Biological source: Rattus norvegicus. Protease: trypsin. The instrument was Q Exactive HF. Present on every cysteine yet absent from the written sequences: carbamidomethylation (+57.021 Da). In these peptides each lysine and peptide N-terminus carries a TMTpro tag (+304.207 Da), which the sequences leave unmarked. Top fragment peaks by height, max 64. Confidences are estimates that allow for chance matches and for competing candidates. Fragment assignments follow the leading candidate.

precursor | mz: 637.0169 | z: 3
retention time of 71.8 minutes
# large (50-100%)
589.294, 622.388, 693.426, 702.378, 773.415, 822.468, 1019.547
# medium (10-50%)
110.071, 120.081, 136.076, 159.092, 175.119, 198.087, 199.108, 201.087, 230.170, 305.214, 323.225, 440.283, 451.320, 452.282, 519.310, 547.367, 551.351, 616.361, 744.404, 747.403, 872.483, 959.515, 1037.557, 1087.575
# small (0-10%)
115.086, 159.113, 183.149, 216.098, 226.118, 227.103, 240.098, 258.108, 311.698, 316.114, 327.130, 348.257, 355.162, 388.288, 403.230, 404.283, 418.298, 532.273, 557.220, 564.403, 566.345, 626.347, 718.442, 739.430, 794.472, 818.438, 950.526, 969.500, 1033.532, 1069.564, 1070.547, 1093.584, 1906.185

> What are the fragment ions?
y1+ = 175.12 | y3+ = 403.23 | y4+ = 532.27 | y5+ = 589.29 | y6+ = 702.38 | y7+ = 773.42 | y8+ = 872.48 | y9+ = 959.52 | y10+ = 1087.58 | b1+ = 452.28 | b2+ = 551.35 | b3+ = 622.39 | b4+ = 693.43 | b5+ = 822.47 | b6+ = 950.53 | b7+ = 1037.56 | y10-H2O+ = 1069.56 | y10-NH3+ = 1070.55 | b7-H2O+ = 1019.55 | a5+ = 794.47 | internal QS-H2O = 198.09 | internal AE = 201.09 | internal QS = 216.10 | internal EQ-H2O = 240.10 | internal EQ = 258.11 | internal GEE = 316.11 | imm F = 120.08 | intact tag = 305.21

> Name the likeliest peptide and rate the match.
FVAAEQSVALGEEVR - very high, 99%

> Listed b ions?
b1, b2, b3, b4, b5, b6 and b7.

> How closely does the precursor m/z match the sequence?
The m/z should be 637.0165 in theory, so the error is +0.6 ppm.

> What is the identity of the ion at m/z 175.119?
The ion y1+ gives the peak at m/z 175.119; it corresponds to the last residue (R), charge 1+.

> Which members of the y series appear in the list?
y1, y3, y4, y5, y6, y7, y8, y9 and y10.